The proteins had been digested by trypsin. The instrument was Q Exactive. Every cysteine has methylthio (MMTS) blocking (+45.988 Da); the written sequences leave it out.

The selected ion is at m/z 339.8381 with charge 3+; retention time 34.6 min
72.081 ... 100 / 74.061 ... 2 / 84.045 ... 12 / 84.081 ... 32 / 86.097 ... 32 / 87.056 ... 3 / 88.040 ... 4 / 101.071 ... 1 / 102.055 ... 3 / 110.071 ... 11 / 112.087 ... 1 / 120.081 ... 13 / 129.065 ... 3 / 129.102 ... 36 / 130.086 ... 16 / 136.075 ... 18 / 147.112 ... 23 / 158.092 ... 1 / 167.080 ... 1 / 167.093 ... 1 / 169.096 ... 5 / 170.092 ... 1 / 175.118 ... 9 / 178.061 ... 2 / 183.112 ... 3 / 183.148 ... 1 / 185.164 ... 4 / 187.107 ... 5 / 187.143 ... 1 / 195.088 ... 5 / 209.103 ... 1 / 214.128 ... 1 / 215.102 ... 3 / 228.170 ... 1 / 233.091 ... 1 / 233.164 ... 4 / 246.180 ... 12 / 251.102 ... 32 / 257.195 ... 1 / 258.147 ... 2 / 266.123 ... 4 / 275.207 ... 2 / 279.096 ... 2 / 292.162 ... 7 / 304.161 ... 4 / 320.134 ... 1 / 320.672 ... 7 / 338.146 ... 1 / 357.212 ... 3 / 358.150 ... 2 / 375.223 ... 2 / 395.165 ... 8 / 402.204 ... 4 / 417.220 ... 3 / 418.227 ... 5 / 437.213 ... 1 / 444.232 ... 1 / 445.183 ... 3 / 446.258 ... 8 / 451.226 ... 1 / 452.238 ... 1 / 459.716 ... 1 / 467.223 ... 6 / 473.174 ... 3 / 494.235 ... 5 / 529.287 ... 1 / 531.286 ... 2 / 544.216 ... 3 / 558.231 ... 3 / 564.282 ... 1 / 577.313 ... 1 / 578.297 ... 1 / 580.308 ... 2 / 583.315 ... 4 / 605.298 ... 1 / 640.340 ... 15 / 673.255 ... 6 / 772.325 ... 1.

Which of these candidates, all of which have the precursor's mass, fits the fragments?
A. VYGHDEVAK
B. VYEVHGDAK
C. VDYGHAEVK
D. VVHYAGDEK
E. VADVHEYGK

C. Matched b and y fragment ions: 4 for A, 4 for B, 13 for C, 3 for D and 3 for E.

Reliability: 99%
Identified fragments: 72.081 is V immonium; 74.061 is y1²⁺; 84.045 is E-H2O immonium; 84.081 is K-NH3 immonium; 88.040 is D immonium; 102.055 is E immonium; 110.071 is H immonium; 129.102 is y1-H2O; 130.086 is y1-NH3; 136.075 is Y immonium; 147.112 is y1; 167.093 is int(GH-CO); 187.107 is a2; 195.088 is int(GH); 209.103 is int(HA); 215.102 is b2; 228.170 is y2-H2O; 246.180 is y2; 251.102 is int(DY-CO); 266.123 is int(GHA); 279.096 is int(DY); 292.162 is y5²⁺; 320.134 is int(HAE-H2O); 320.672 is y6²⁺; 338.146 is int(HAE); 357.212 is y3-H2O; 358.150 is int(YGH); 375.223 is y3; 395.165 is int(GHAE); 402.204 is y7²⁺; 437.213 is int(HAEV); 446.258 is y4; 459.716 is y8²⁺; 473.174 is int(DYGH); 583.315 is y5; 640.340 is y6; 772.325 is b7